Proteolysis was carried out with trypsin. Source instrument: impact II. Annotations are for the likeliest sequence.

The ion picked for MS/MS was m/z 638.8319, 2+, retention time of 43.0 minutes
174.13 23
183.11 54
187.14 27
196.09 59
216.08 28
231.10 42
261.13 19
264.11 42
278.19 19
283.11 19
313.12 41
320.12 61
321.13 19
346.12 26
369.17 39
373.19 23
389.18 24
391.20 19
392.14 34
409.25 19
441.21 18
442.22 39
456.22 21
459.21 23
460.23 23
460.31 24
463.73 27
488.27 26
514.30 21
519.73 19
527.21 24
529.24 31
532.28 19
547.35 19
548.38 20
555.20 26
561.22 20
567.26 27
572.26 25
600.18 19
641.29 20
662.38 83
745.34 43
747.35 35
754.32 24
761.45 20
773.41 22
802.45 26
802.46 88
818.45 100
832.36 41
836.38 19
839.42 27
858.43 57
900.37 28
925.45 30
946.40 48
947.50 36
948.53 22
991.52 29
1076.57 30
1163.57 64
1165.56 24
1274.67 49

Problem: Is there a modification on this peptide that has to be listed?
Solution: Negative.

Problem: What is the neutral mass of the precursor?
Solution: Using (m/z − 1.00728) × 2, the mass is 1275.649 Da.

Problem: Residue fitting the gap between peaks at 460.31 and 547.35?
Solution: The interval measures 87.04 and matches serine (S), residue mass 87.03.

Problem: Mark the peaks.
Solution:
y4	460.31
y5 +S	547.35
y6 +D	662.38
y7 +V	761.45
y8 +G	818.45
y9 +E	947.50
y11 +SE	1163.57
b4	459.21
b2-H2O	183.11

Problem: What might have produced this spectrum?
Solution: {"ISEEGVDSLTVK": "99%"}